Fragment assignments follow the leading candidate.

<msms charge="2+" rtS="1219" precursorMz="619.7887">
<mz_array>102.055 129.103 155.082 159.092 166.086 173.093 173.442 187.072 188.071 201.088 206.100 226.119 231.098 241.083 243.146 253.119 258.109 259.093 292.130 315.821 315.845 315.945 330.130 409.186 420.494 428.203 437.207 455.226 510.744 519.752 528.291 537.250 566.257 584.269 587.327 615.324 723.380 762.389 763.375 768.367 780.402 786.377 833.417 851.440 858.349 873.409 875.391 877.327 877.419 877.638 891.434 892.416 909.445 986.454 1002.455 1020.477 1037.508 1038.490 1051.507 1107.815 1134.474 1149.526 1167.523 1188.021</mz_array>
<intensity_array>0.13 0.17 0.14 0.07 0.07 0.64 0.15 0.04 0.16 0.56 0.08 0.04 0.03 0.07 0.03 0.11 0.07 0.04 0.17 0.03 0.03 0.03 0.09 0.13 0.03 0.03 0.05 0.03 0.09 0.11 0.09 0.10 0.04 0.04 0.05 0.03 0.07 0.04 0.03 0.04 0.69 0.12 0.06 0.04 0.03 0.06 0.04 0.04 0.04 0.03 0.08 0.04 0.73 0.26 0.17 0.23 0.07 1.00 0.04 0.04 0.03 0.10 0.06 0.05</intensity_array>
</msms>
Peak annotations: 1038.49 [y9], 909.45 [y8], 780.40 [y7], 173.09 [a2], 201.09 [b2], 986.45 [b9], 1020.48 [y9-H2O], 102.06 [imm E], 253.12 [y2], 519.75 [y9^2], 1149.53 [y10-H2O], 537.25 [b10^2], 510.74 [y9-H2O^2], 330.13 [b3], 891.43 [y8-H2O], 723.38 [y6], 241.08 [int. EE-H2O], 166.09 [y1], 1167.52 [y10], 892.42 [y8-NH3], 259.09 [int. EE], 187.07 [int. EG], 762.39 [y7-H2O], 584.27 [y10^2], 763.38 [y7-NH3], 231.10 [int. EE-CO], 455.23 [y8^2]
Putative peptide: AEEEGGREKSF, 99%
Calculated mass: 1237.5575 Da
Error: +4.3 ppm
Bond coverage: 7 of 10
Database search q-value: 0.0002
Protein match: Tyrosine-protein phosphatase non-receptor type 21 (PTPN21, Q16825)
Organism: Homo sapiens
Measured neutral mass: 1237.563 Da
Order not fixed by the main ion series: G6-K9

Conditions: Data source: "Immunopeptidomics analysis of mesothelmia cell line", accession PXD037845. Material from Homo sapiens was analysed. Digestion enzyme: none used. The instrument used was Orbitrap Fusion.